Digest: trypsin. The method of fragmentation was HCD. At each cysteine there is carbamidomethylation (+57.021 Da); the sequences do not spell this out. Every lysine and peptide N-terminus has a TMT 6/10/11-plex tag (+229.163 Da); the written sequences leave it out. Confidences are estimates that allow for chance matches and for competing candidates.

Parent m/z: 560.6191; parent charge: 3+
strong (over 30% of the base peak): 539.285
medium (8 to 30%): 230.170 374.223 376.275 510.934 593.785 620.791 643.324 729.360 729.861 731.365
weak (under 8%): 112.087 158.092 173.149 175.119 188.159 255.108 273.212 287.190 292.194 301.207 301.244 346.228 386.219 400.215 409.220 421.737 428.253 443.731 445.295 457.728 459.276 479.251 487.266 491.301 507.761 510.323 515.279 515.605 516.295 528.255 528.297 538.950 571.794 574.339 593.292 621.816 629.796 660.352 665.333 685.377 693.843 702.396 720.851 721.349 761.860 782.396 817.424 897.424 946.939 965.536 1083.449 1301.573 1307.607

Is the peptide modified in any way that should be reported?
Yes. The peptide carries the following: oxidation on M9.

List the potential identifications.
GSPGDRDQM(+15.99)DK, probability 99%

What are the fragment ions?
mz,ion
376.275,y1
491.301,y2
287.190,b1
374.223,b2
528.297,b4
643.324,b5
400.215,b6(2+)
457.728,b7(2+)
574.339,y3-CH4SO
702.396,y4-CH4SO
817.424,y5-CH4SO
782.396,b6-NH3
897.424,b7-NH3
346.228,a2
539.285,prec-CH4SO(3+)
112.087,imm R-NH3
230.170,intact tag